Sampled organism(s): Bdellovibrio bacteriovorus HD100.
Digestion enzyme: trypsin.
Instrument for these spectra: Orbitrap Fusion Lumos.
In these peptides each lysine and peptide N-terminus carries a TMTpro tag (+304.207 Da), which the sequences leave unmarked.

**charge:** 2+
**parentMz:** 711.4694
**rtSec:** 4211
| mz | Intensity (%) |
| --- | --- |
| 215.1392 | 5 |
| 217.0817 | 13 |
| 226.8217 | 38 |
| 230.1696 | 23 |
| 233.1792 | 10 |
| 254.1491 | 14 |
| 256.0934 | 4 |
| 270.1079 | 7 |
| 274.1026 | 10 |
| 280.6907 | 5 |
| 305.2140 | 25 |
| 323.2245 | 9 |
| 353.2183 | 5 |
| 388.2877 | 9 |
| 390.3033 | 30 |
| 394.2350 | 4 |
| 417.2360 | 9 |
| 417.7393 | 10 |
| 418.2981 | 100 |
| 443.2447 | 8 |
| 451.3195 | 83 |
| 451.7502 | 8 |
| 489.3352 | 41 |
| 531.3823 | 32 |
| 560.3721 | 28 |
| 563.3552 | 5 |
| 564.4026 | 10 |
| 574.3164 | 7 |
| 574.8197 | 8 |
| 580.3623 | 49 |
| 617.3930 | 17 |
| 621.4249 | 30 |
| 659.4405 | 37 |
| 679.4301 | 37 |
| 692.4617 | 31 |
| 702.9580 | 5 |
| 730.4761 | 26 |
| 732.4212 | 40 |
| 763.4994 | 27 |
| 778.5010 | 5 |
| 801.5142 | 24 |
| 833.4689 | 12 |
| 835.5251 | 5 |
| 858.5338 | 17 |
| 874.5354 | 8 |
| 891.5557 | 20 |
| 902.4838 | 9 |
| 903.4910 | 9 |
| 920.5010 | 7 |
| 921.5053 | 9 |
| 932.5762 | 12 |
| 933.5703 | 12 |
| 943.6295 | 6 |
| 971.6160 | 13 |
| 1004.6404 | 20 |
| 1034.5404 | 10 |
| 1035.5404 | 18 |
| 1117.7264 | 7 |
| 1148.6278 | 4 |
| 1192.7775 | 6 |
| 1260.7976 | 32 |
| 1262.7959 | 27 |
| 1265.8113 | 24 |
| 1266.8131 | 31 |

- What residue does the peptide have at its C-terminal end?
  Lysine (K).

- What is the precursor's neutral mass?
  1420.924 Da, found by subtracting 1.00728 from the m/z and multiplying the difference by 2.

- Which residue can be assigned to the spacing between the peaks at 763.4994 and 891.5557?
  The residue matching the gap of 128.0563 is glutamine (Q), residue mass 128.0586.

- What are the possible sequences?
  LIQAAGLK (99%)

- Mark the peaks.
  - 305.2140: intact tag
- 390.3033: a1
- 418.2981: b1
- 451.3195: y1
- 531.3823: b2
- 564.4026: y2
- 621.4249: y3
- 659.4405: b3
- 692.4617: y4
- 702.9580: p-NH3²⁺
- 730.4761: b4
- 763.4994: y5
- 801.5142: b5
- 858.5338: b6
- 874.5354: y6-NH3
- 891.5557: y6
- 943.6295: a7
- 971.6160: b7
- 1004.6404: y7
Probable second peptide in the scan: IAAGDTSNLGDTSTLADPGVVEK (4+), giving b2 489.3352, b3 560.3721, y2 580.3623, b4 617.3930, y3 679.4301, b5 732.4212, y4 778.5010, b6 833.4689, y5 835.5251, b7 920.5010, y6 932.5762, b8 1034.5404